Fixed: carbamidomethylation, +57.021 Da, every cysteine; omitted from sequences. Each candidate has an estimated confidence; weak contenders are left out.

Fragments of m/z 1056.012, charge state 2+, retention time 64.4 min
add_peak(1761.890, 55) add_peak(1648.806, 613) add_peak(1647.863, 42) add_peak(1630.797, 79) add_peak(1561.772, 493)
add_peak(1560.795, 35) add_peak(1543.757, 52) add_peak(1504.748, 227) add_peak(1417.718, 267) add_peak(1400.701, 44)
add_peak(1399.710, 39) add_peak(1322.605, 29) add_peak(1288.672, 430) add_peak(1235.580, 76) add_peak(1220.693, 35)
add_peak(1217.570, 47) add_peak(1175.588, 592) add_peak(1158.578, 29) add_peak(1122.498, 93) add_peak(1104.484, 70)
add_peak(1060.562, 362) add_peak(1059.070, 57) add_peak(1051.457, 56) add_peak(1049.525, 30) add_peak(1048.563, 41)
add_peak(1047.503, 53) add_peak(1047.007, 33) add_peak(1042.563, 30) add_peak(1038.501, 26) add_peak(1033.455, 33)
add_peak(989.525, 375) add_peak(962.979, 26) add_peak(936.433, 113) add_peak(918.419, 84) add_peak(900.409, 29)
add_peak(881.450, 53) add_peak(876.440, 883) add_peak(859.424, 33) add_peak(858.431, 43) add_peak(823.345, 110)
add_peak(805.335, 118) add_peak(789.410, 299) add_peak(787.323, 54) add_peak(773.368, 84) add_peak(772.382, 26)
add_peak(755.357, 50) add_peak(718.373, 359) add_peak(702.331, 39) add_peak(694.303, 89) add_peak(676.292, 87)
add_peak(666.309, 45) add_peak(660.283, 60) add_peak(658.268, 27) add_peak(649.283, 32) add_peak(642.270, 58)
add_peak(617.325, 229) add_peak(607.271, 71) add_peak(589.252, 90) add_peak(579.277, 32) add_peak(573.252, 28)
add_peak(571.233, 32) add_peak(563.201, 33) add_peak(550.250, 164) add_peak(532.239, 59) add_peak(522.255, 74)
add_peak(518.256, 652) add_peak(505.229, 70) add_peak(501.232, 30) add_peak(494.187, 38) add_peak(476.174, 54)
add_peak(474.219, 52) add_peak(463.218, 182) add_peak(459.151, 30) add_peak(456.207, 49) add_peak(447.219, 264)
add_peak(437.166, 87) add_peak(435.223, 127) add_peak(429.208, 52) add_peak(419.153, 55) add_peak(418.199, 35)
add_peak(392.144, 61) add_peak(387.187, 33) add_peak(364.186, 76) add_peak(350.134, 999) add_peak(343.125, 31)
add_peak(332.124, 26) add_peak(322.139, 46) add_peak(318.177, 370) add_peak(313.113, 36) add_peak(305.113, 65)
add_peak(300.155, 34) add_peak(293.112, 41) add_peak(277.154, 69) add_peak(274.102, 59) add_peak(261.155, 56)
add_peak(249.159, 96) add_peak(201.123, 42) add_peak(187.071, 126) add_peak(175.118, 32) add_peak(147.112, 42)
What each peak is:
y1 +K: 147.112
y2 +N: 261.155
y3 +G: 318.177
y4 +E: 447.219
y5 +A: 518.256
y6 +V: 617.325
y7 +T: 718.373
y8 +A: 789.410
y9 +S: 876.440
y10 +L: 989.525
y11 +A: 1060.562
y12 +D: 1175.588
y13 +L: 1288.672
y14 +Q(deam): 1417.718
y15 +S: 1504.748
y16 +G: 1561.772
y17 +S: 1648.806
y18 +L: 1761.890
y18++: 881.450
y19++ +Y: 962.979
b2 +GE: 187.071
b3 +Y: 350.134
b4 +L: 463.218
b5 +S: 550.250
b6 +G: 607.271
b7 +S: 694.303
b8 +Q(deam): 823.345
b9 +L: 936.433
b10 +D: 1051.457
b11 +A: 1122.498
b12 +L: 1235.580
b13 +S: 1322.605
y4-H2O: 429.208
y5-NH3: 501.232
y8-NH3: 772.382
y9-H2O: 858.431
y14-H2O: 1399.710
y14-NH3: 1400.701
y16-H2O: 1543.757
y17-H2O: 1630.797
b3-H2O: 332.124
b5-H2O: 532.239
b7-H2O: 676.292
b8-H2O: 805.335
b9-H2O: 918.419
b10-H2O: 1033.455
b11-H2O: 1104.484
b12-H2O: 1217.570
a3: 322.139
a4: 435.223
a5: 522.255
a6: 579.277
a7: 666.309
p-H2O++: 1047.007
p-NH3++: 1047.503
int. LS: 201.123
int. YL-CO: 249.159
int. GSQ(deam): 274.102
int. YL: 277.154
int. EY: 293.112
int. LDA: 300.155
int. YLS: 364.186
int. GSQ(deam)L: 387.187
Plausible peptides:
* GEYLSGSQ(deam)LDALSATVAEGNK [99%]
Modifications: deamidation on Q8; Molecular formula: C89H143N23O36; Calculated mass: 2110.0066 Da; Explained intensity: 86%; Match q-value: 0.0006; Source protein: C-phycocyanin beta subunit (cpcB, Q54714); Residues: 16-36; Organism: Synechocystis sp.; Order not shown by the fragments: G1-E2

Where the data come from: The biological material was derived from Synechocystis sp. PCC 6803 substr. GT-S. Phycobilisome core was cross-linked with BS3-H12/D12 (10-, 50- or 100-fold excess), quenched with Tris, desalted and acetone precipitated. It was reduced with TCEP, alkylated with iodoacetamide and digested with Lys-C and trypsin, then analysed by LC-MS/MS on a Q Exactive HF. The sample: treatment: BS3 chemical cross-linking. The proteins underwent trypsin digestion. Acquired on Q Exactive HF.